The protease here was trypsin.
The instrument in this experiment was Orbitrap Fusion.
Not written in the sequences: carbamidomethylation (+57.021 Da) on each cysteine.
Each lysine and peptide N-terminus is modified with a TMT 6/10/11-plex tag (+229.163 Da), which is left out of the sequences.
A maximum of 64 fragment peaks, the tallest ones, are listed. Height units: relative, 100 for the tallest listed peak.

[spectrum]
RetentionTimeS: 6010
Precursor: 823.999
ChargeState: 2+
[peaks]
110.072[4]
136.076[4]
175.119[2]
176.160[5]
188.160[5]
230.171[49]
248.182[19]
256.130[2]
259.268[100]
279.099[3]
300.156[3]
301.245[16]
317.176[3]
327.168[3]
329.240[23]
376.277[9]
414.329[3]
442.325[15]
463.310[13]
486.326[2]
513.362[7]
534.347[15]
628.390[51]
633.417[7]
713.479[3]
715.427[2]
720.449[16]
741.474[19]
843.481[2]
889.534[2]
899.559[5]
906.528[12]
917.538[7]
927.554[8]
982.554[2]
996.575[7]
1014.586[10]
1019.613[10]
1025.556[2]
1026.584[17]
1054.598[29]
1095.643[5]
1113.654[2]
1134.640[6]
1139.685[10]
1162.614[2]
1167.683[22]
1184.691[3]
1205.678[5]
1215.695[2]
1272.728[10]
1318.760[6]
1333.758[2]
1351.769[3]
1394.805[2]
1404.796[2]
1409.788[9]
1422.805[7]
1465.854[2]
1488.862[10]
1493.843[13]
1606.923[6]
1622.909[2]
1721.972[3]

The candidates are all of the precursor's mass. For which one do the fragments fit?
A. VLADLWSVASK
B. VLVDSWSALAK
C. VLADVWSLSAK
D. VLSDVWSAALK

Option A: VLADLWSVASK.

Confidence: 99%
What each peak is:
628.39 → b4
230.17 → tag ion
329.24 → b1
741.47 → b5
720.45 → y5
301.25 → a1
534.35 → y3
442.33 → b2
463.31 → y2
906.53 → y6
1014.59 → b7
1019.61 → y7
376.28 → y1
927.55 → b6
513.36 → b3
996.58 → b7-H2O
633.42 → y4
1318.76 → y10
1134.64 → y8
1205.68 → y9
899.56 → a6
1095.64 → b8-H2O
300.16 → internal-LAD
1184.69 → b9
713.48 → a5
414.33 → a2
1113.65 → b8